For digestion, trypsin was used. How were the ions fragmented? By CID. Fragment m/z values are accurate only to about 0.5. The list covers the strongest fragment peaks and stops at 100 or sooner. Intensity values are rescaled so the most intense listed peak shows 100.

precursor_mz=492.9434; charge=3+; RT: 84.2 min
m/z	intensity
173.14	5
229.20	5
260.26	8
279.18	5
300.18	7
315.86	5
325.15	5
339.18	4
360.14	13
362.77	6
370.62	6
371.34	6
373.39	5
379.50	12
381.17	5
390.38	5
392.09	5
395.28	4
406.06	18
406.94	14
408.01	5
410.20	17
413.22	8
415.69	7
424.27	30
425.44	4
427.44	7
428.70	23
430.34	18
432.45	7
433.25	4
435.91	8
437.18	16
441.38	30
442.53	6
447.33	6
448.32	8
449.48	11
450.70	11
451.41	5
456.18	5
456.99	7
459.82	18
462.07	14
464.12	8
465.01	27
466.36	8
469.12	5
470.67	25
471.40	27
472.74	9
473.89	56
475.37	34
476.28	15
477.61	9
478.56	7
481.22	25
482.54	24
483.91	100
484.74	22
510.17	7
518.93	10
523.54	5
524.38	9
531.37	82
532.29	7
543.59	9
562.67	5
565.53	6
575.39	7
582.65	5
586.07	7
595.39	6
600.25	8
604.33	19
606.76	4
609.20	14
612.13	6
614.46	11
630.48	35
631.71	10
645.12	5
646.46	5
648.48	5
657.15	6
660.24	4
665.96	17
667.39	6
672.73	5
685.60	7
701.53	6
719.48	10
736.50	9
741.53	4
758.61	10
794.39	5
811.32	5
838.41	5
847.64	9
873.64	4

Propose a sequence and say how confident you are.
RNGLYDQVTGILK
Estimated confidence: 0.99

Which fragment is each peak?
{"531.37": "y5", "473.89": "b8 2+", "630.48": "y6", "424.27": "b7 2+", "441.38": "b4", "604.33": "b5", "430.34": "y4", "665.96": "b12 2+", "437.18": "y8 2+", "360.14": "b6 2+", "719.48": "b6", "758.61": "y7", "518.93": "y9 2+", "524.38": "b9 2+", "260.26": "y2", "532.29": "y5 13C", "575.39": "y10 2+", "300.18": "a3", "442.53": "b4 13C", "373.39": "y3"}

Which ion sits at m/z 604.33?
That peak, m/z 604.33, is b5: the first 5 residues (RNGLY), charge 1+.

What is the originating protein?
Probable NADH-dependent butanol dehydrogenase 2 (yugK, O05240), residues 44 to 56.

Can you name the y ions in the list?
y2, y3, y4, y5, y6, y7, y8, y9 and y10.